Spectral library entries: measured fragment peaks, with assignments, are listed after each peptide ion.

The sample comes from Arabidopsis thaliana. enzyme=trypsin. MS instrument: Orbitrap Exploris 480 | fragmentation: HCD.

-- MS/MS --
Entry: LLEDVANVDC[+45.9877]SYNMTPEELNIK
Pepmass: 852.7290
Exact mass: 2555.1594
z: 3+
mass/charge | INTENSITY | label
122.010 | 10 | 
136.076 | 60 | Imm-Y
147.114 | 12 | y1
175.120 | 7 | 
197.472 | 7 | 
199.181 | 25 | a2
227.287 | 49 | 
227.305 | 55 | 
235.902 | 8 | 
260.198 | 10 | y2
278.113 | 11 | int. YN
314.549 | 9 | 
374.242 | 14 | y3
386.528 | 9 | 
421.736 | 25 | y7^2+
458.291 | 9 | 
471.247 | 7 | b4
472.179 | 8 | 
487.327 | 12 | y4
498.321 | 7 | 
542.318 | 8 | 
583.277 | 13 | int. PEELN
616.365 | 9 | y5
745.409 | 10 | y6
755.394 | 11 | b7
842.464 | 100 | y7
943.512 | 29 | y8
1074.560 | 9 | y9
1130.733 | 7 | 
1152.700 | 10 | 
1165.189 | 8 | 
Certainty: 0.99

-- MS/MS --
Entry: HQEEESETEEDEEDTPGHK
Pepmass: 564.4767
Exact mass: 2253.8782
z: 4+
mass/charge | INTENSITY | label
129.103 | 4 | y1-H2O
130.050 | 19 | 
130.087 | 6 | y1-NH3
140.071 | 9 | 
147.113 | 11 | y1
154.050 | 4 | 
155.093 | 7 | 
156.077 | 5 | 
168.066 | 6 | 
171.077 | 7 | 
181.062 | 4 | 
185.093 | 8 | 
189.087 | 14 | int. ES-CO
195.077 | 10 | 
195.088 | 4 | int. GH
199.072 | 20 | int. ES-H2O
203.103 | 30 | int. ET-CO
210.622 | 8 | 
213.088 | 23 | int. ET-H2O
217.082 | 25 | int. ES
219.627 | 15 | y4^2+
227.067 | 8 | int. ED-H2O
227.290 | 14 | 
227.306 | 4 | 
231.098 | 36 | int. ET
241.083 | 25 | int. EE-H2O
245.077 | 22 | int. ED
248.115 | 5 | b2-H2O
249.099 | 9 | b2-NH3
259.093 | 12 | int. EE
264.147 | 4 | 
266.125 | 34 | b2
266.162 | 7 | y2-H2O
270.152 | 7 | y5^2+
284.172 | 16 | y2
292.141 | 14 | int. PGH
300.120 | 7 | 
310.152 | 8 | 
324.120 | 4 | 
328.115 | 7 | 
338.099 | 4 | 
341.194 | 16 | y3
342.130 | 7 | int. ETE-H2O
356.110 | 19 | int. EED-H2O
360.139 | 9 | int. ETE
370.125 | 4 | 
370.646 | 6 | b6^2+
374.120 | 11 | int. EED
377.158 | 10 | b3-H2O
383.182 | 4 | y7-H2O^2+
395.168 | 23 | b3
420.237 | 10 | y4-H2O
429.163 | 4 | 
438.247 | 100 | y4
447.703 | 10 | y8-H2O^2+
457.159 | 6 | 
467.681 | 4 | 
475.169 | 5 | int. EEES
496.217 | 5 | a4
503.162 | 4 | int. EEDE
514.221 | 10 | y9^2+
521.285 | 5 | y5-H2O
524.165 | 4 | 
524.211 | 57 | b4
527.211 | 8 | 
532.205 | 5 | 
539.294 | 30 | y5
541.209 | 10 | b9-H2O^2+
560.732 | 7 | 
568.190 | 4 | 
569.736 | 16 | y10-H2O^2+
578.743 | 15 | y10^2+
605.729 | 4 | b10-H2O^2+
625.256 | 14 | a5
634.260 | 12 | y11-H2O^2+
635.250 | 5 | b5-H2O
636.311 | 8 | y6-H2O
643.264 | 7 | y11^2+
653.254 | 54 | b5
654.323 | 30 | y6
654.739 | 6 | 
663.242 | 22 | b11-H2O^2+
684.783 | 4 | y12-H2O^2+
693.788 | 16 | y12^2+
705.253 | 5 | 
718.761 | 5 | 
722.276 | 46 | b6-H2O
727.763 | 6 | b12-H2O^2+
740.287 | 23 | b6
765.357 | 8 | y7-H2O
783.365 | 28 | y7
792.818 | 5 | y14-H2O^2+
851.316 | 10 | b7-H2O
869.330 | 17 | b7
894.397 | 8 | y8-H2O
912.407 | 15 | y8
1027.433 | 29 | y9
1138.470 | 7 | y10-H2O
1156.479 | 26 | y10
1285.521 | 5 | y11
Certainty: 0.99